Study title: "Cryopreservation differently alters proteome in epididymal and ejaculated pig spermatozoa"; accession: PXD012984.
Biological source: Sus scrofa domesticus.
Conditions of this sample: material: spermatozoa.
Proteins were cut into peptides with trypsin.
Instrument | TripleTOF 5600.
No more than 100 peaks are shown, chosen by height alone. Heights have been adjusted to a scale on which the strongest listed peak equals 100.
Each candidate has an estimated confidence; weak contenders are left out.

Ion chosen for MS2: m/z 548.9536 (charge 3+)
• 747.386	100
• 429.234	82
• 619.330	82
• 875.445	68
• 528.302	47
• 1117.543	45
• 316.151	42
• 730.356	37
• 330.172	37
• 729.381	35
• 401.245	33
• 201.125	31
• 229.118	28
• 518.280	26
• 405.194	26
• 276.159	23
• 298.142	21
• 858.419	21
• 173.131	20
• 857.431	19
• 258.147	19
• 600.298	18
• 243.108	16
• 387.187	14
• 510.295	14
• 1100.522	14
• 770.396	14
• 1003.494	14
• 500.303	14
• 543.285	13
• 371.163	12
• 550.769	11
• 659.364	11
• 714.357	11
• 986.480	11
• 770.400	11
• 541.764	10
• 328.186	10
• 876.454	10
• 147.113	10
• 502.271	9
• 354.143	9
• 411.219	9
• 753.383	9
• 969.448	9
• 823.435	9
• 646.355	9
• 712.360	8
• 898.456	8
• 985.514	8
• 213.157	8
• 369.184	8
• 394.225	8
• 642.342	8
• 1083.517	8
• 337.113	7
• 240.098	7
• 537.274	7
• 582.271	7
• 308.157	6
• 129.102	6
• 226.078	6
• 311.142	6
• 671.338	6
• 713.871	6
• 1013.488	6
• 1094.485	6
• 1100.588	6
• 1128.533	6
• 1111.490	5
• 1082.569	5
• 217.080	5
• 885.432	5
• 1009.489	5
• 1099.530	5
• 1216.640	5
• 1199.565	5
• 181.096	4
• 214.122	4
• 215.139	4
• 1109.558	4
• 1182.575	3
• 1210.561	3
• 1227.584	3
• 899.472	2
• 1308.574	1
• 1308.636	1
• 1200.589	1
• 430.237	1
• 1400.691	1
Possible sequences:
#1 VTDLVNQQQTLEEK [very high, 99%]
Modified residues: none; Monoisotopic mass: 1643.8366 Da; Backbone bonds with an ion: 12 of 13; Stretches of unproven order: V1-T2
Assignments:
- 129.102: y(1)-18
- 147.113: y(1)
- 173.131: a(2)
- 201.125: b(2)
- 213.157: internal-LV
- 215.139: internal-TL
- 217.080: internal-TD
- 229.118: internal-DL
- 243.108: internal-NQ
- 258.147: y(2)-18
- 276.159: y(2)
- 298.142: b(3)-18
- 316.151: b(3)
- 328.186: internal-DLV
- 387.187: y(3)-18
- 405.194: y(3)
- 411.219: b(4)-18
- 429.234: b(4)
- 430.237: b(4) 13C
- 500.303: a(5)
- 510.295: b(5)-18
- 518.280: y(4)
- 528.302: b(5)
- 543.285: p-17(3+)
- 550.769: y(9)-17(2+)
- 600.298: y(10)-17(2+)
- 619.330: y(5)
- 642.342: b(6)
- 713.871: y(12)-18(2+)
- 714.357: y(12)-17(2+)
- 729.381: y(6)-18
- 730.356: y(6)-17
- 747.386: y(6)
- 753.383: b(7)-17
- 770.400: b(7)
- 857.431: y(7)-18
- 858.419: y(7)-17
- 875.445: y(7)
- 876.454: y(7) 13C
- 898.456: b(8)
- 986.480: y(8)-17
- 1003.494: y(8)
- 1009.489: b(9)-17
- 1099.530: y(9)-18
- 1100.522: y(9)-17
- 1109.558: b(10)-18
- 1117.543: y(9)
- 1199.565: y(10)-17